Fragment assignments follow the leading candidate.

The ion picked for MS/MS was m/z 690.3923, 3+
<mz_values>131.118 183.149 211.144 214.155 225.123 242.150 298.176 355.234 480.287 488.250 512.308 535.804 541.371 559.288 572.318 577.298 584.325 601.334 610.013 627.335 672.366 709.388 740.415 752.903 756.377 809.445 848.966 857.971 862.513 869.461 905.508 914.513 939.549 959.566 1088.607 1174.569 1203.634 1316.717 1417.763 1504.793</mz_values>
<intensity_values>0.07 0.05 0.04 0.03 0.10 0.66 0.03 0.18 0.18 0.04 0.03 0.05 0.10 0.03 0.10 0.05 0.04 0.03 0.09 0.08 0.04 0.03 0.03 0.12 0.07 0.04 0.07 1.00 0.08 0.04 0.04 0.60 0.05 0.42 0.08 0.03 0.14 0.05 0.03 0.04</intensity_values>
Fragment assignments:
LP-CO internal 183.15
LP internal 211.14
a2 214.16
b2-NH3 225.12
b2 242.15
PLS internal 298.18
b3 355.23
y9^2+ 480.29
PLSTL internal 512.31
y10-H2O^2+ 535.80
y5 541.37
y16^3+ 572.32
y17^3+ 610.01
PLSTLD internal 627.34
y13^2+ 709.39
y14^2+ 752.90
y15^2+ 809.45
y16-H2O^2+ 848.97
y16^2+ 857.97
y8 862.51
y17-H2O^2+ 905.51
y17^2+ 914.51
y9 959.57
y10 1088.61
y11 1203.63
y12 1316.72
y13 1417.76
y14 1504.79
Candidates:
- IQLPLSTLDEPPSHPLLAK (0.99)
Precursor mass error: -0.9 ppm; Explained intensity: 89%; Backbone bonds with an ion: 11 of 18; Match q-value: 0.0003; Source protein: Arylamine N-acetyltransferase 1 (FGENESH: predicted gene_7.465, A0A0K3CES0); Position in protein: 27-45; Organism: Rhodotorula toruloides

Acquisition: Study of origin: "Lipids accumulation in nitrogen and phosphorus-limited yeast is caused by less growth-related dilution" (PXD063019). The study covers Yarrowia lipolytica and Rhodotorula toruloides. The study tests whether lipid accumulation in nitrogen- or phosphorus-limited oleaginous yeasts comes from higher lipid biosynthetic flux or from less dilution by growth, using 13C-glucose tracing and quantitative proteomics in Rhodotorula toruloides and Yarrowia lipolytica. These runs are label-free, absolute-quantification proteomics of R. toruloides lysate spiked with the UPS2 standard and fractionated by reverse-phase HPLC. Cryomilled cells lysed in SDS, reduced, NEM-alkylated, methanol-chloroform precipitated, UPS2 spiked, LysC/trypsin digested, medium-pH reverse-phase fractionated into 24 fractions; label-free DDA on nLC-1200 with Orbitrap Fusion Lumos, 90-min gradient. Sample conditions: strain: IFO0880; material: cells; method: label-free data-dependent acquisition, Orbitrap Fusion Lumos. The proteins underwent trypsin digestion. Fragmentation was done with HCD.